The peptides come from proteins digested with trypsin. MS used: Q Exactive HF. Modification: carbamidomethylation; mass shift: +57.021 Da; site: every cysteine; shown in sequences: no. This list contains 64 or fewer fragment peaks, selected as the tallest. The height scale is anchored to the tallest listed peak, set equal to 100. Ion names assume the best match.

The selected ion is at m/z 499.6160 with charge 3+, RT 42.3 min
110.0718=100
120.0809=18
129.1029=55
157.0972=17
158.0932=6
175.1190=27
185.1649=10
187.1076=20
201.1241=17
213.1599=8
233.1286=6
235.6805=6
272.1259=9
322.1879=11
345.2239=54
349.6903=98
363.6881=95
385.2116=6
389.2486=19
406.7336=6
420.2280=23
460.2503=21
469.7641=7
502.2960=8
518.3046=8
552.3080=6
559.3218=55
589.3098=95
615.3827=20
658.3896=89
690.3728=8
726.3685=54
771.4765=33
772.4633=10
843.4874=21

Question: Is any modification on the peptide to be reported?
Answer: None to report.

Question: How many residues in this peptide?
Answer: A total of 13 residues.

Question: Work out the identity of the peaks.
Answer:
  175.1190 y1
  345.2239 y3
  460.2503 y4
  559.3218 y5
  658.3896 y6
  771.4765 y7
  589.3098 b5
  726.3685 b6
  363.6881 b6++
  420.2280 b7++
  469.7641 b8++
  158.0932 y1-NH3
  120.0809 b2-NH3++
  185.1649 int(IV-CO)
  213.1599 int(IV)
  385.2116 int(VDLG)
  110.0718 immonium H

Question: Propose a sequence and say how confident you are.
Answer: RVEFGHIVVDLGR, very high, 99%